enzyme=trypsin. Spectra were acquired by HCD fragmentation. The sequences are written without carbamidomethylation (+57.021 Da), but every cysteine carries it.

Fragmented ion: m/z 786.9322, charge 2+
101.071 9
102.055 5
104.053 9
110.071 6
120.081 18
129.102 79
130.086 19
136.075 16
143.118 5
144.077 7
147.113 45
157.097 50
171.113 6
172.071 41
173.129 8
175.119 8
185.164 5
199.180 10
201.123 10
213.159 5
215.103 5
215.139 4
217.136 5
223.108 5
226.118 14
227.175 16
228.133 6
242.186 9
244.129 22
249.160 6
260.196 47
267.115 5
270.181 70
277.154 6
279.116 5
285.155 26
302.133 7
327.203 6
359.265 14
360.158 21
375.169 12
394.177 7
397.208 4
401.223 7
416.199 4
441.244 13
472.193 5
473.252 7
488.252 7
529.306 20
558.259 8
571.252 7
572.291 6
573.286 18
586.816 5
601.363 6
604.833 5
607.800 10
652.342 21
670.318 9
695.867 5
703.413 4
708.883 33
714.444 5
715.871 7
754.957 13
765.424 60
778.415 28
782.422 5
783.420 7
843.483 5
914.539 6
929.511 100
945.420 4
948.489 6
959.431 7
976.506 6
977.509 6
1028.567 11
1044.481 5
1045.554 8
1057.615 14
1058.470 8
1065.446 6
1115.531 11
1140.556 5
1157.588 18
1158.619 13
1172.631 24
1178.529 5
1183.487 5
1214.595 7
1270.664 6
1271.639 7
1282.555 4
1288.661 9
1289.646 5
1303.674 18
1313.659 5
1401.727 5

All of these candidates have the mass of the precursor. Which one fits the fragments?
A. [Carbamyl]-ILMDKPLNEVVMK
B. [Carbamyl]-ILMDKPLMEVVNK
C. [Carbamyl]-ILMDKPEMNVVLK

Final answer: C, [Carbamyl]-ILMDKPEMNVVLK.

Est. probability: 90%
Fragment ions: 147.113 (y1 +K), 260.196 (y2 +L), 359.265 (y3 +V), 703.413 (y6 +MNV), 929.511 (y8 +PE), 1057.615 (y9 +K), 529.306 (y9 2+), 1172.631 (y10 +D), 586.816 (y10 2+), 1303.674 (y11 +M), 652.342 (y11 2+), 708.883 (y12 2+ +L), 157.097 (b1 +[Carbamyl]-I), 270.181 (b2 +L), 401.223 (b3 +M), 1115.531 (b9), 558.259 (b9 2+), 1214.595 (b10 +V), 607.800 (b10 2+), 1313.659 (b11 +V), 130.086 (y1-NH3), 129.102 (a1), 242.186 (a2), 778.415 (p-NH3 2+), 185.164 (VL-CO internal), 213.159 (VL internal), 244.129 (DK internal), 360.158 (LMD internal), 375.169 (MDK internal), 488.252 (LMDK internal), 571.252 (PEMNV internal), 670.318 (PEMNVV internal), 102.055 (immonium E), 104.053 (immonium M)